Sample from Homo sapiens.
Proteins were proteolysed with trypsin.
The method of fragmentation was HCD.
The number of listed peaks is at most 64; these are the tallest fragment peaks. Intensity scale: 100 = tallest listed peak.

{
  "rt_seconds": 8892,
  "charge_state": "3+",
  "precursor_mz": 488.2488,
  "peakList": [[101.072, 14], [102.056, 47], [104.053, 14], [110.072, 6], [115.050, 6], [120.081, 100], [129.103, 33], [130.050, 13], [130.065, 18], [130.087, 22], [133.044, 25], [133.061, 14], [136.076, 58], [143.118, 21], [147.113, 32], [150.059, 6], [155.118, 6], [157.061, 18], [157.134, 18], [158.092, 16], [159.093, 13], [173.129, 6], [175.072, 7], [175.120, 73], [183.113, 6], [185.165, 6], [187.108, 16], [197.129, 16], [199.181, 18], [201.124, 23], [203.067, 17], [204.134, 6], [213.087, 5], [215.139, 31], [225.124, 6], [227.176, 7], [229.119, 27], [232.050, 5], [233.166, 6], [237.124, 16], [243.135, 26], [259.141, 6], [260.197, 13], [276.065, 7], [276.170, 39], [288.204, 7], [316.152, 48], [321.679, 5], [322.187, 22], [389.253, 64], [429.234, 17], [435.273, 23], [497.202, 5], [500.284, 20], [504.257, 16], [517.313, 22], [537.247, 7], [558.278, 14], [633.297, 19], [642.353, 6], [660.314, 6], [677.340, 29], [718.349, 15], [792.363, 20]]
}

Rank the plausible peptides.
SDLLELDC(+57.02)QLTR (firm, 99%)

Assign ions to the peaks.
[(175.12, "y1"), (276.17, "y2"), (389.25, "y3"), (517.31, "y4"), (677.34, "y5"), (792.36, "y6"), (203.07, "b2"), (316.15, "b3"), (429.23, "b4"), (558.28, "b5"), (158.09, "y1-NH3"), (259.14, "y2-NH3"), (500.28, "y4-NH3"), (660.31, "y5-NH3"), (175.07, "a2"), (101.07, "immonium Q"), (102.06, "immonium E"), (133.04, "immonium C(cam)")]

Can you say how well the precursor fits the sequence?
Theory gives m/z 488.2451; the error is then +7.7 ppm.

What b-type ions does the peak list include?
b2, b3, b4 and b5.

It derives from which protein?
Lysophospholipase D GDPD3 (GDPD3, Q7L5L3), residues 67 to 78.

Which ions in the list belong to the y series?
y1, y2, y3, y4, y5 and y6.